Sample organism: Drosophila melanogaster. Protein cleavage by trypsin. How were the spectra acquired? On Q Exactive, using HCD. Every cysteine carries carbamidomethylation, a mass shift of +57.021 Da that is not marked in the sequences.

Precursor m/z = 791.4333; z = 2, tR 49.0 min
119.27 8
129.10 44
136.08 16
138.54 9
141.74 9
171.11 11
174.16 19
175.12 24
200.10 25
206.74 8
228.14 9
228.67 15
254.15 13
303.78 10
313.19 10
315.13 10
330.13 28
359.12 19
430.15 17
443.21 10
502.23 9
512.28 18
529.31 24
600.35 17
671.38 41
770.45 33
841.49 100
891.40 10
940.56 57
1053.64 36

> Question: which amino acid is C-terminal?
The residue is arginine (R).

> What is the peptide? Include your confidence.
AQDDVLVAVAAPGVTR
Confidence: 0.99
Other candidates: none

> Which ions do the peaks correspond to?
{"175.12": "y1", "529.31": "y5", "600.35": "y6", "671.38": "y7", "770.45": "y8", "841.49": "y9", "940.56": "y10", "1053.64": "y11", "200.10": "b2", "315.13": "b3", "430.15": "b4", "512.28": "y5-NH3", "171.11": "internal-VA", "254.15": "internal-PGV", "313.19": "internal-AVAA", "330.13": "internal-DDV", "359.12": "internal-QDD", "443.21": "internal-DDVL"}

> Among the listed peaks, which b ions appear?
b2, b3 and b4.

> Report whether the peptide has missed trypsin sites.
Missed sites: 0.

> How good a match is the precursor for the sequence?
Calc. m/z 791.4334, error -0.1 ppm.

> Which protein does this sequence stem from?
LP08340p (A9UNH0), residues 458 to 473 (not unique: other genes encoding it, 1).